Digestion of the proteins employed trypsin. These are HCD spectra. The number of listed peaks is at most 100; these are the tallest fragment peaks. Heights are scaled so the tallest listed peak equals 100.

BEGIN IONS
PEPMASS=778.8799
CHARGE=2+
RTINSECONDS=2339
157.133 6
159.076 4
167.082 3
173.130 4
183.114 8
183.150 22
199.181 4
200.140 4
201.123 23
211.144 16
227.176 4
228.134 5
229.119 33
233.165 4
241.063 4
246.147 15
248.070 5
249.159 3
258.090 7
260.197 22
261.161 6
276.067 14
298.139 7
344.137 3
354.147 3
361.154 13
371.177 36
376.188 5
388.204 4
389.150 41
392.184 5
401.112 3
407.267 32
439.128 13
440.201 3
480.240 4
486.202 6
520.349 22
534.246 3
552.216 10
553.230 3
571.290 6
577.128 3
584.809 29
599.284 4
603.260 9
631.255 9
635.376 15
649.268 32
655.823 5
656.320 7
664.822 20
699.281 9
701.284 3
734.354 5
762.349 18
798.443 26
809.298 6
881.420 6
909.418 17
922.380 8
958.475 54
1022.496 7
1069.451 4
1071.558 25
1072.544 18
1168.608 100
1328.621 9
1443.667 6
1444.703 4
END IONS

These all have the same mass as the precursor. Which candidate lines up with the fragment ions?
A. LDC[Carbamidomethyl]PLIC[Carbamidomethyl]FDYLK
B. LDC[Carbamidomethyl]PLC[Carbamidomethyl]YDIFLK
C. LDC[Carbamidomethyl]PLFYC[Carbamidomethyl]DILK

Chosen: B (LDC[Carbamidomethyl]PLC[Carbamidomethyl]YDIFLK). Ion types: b and y; matched: 12 for A, 16 for B and 14 for C.

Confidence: very high, 99%
Fragment assignments:
1168.61,y9
958.48,y7
389.15,b3
371.18,int C[Carbamidomethyl]PL
229.12,b2
649.27,int PLC[Carbamidomethyl]YD
407.27,y3
584.81,y9 2+
798.44,y6
1071.56,y8
201.12,a2
183.15,int PL-CO
520.35,y4
260.20,y2
664.82,y10 2+
762.35,int PLC[Carbamidomethyl]YDI
211.14,int PL
635.38,y5
276.07,int DC[Carbamidomethyl]
361.15,a3
439.13,int C[Carbamidomethyl]YD
552.22,int LC[Carbamidomethyl]YD
922.38,b7
656.32,y10-H2O 2+ iso1
258.09,int C[Carbamidomethyl]P
486.20,b4
571.29,a5
261.16,int IF
1443.67,y11
655.82,y10-H2O 2+
376.19,int DIF
248.07,int DC[Carbamidomethyl]-CO
392.18,int YDI
599.28,b5
233.17,int IF-CO